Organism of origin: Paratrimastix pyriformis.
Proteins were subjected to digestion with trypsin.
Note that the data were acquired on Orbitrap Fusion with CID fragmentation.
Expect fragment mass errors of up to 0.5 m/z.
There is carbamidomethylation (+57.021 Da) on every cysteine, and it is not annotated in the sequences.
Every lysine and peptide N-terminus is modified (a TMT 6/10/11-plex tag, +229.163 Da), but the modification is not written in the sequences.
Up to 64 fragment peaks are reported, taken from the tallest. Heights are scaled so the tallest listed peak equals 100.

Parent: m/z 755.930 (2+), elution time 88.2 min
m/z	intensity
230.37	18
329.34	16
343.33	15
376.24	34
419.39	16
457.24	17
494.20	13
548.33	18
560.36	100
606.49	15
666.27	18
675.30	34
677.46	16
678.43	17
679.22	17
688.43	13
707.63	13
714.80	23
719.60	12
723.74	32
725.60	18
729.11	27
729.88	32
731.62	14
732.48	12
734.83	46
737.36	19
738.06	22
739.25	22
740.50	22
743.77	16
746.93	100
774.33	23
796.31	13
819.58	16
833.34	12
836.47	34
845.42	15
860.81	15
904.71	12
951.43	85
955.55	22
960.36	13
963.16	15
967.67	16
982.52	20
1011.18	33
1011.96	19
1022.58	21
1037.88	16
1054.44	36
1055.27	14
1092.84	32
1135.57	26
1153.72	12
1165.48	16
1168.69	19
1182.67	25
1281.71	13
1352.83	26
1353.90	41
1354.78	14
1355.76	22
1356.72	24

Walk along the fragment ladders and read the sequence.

Since the precursor at m/z 755.930 has charge 2+, its neutral mass is 1509.845 Da.

y series from the C-terminal end, starting value H2O + H+ (19.018):
y1 376.24: +357.22 = K(+229.16)
y3 560.36: +184.12 = a gap that may be A + L/I, or P + S (this step gives no order)
y4 675.30: +114.94 = D
y ion 1054.44: +379.14 = an unresolved gap
y ion 1182.67: +128.23 = Q
MH+ exceeds the last y ion by 328.18, corresponding to V with the terminal +229.16

b-ion series, N-terminus onward, starting at 1.007 (a proton):
b2 457.24: +456.23 = a gap that may be A + R, or L/I + N, or Q + V, after taking off the terminal +229.16 (this step gives no order)
b ion 836.47: +379.23 = an unresolved gap
b ion 951.43: +114.96 = D
b ion 1022.58: +71.15 = A
b ion 1135.57: +112.99 = L/I
MH+ less water exceeds the last b ion by 357.27, corresponding to K(+229.16)

These steps get as far as VQ<379.23>DALK, leaving the gaps open. L stands for leucine or isoleucine, which have the same mass.

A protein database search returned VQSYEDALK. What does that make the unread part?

379.23 = SYE (calculated 379.138)
The peptide's calculated mass is 1509.844 Da.

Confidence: almost certain, 99%
Fragment annotation: b1 or y4-H2O²⁺ = 329.34, y1 = 376.24, b2 = 457.24, y3 = 560.36, y4 = 675.30, parent-H2O²⁺ = 746.93, b5 = 836.47, b6 = 951.43, b7 = 1022.58, y7 = 1054.44, y7 M+1 = 1055.27, b8 = 1135.57, y8 = 1182.67